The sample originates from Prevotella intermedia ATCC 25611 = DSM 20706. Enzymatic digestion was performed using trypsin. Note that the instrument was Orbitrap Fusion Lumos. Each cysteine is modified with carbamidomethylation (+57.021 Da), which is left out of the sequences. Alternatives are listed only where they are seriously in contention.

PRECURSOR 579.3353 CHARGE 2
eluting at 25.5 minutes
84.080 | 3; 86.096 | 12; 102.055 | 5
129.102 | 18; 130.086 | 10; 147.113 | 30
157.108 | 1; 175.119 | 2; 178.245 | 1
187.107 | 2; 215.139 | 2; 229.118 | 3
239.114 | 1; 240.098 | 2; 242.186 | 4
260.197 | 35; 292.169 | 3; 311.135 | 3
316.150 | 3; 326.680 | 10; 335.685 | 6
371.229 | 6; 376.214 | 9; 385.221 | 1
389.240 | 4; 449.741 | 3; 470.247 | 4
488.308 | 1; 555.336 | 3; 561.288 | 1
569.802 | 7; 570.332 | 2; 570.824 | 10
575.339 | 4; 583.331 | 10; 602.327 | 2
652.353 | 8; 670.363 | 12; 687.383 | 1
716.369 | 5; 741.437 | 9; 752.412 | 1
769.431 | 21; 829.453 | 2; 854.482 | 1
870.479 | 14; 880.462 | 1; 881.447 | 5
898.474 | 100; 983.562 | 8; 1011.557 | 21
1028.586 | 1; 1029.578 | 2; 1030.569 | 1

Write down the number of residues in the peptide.
Its length is 10 residues.

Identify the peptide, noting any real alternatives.
RANQISVEIK (prob. 0.99)

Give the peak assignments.
y1 +K (147.11), y2 +I (260.20), y3 +E (389.24), y4 +V (488.31), y5 +S (575.34), b4 (470.25), b5 +I (583.33), b5++ (292.17), b6 +S (670.36), b6++ (335.69), b7 +V (769.43), b7++ (385.22), b8 +E (898.47), b8++ (449.74), b9 +I (1011.56), y1-H2O (129.10), y1-NH3 (130.09), y2-H2O (242.19), y3-H2O (371.23), b6-H2O (652.35), b6-H2O++ (326.68), b7-NH3 (752.41), b7-H2O++ (376.21), b8-H2O (880.46), b8-NH3 (881.45), a5 (555.34), a7 (741.44), a8 (870.48), a9 (983.56), precursor-H2O++ (570.33), precursor-NH3++ (570.82), internal SV (187.11), internal VE (229.12), internal SVE (316.15), K-NH3 immonium (84.08), L/I immonium (86.10), E immonium (102.06)

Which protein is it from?
DNA-directed RNA polymerase subunit omega (CLI71_02580, A0A0H5B4R9), residues 37 to 46 (not unique: other genes encoding it, 2).

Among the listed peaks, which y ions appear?
y1, y2, y3, y4 and y5.

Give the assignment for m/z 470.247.
m/z 470.247: b4, the first 4 residues (RANQ), charge 1+.

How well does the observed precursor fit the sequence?
Expected m/z 579.3355; deviation -0.3 ppm.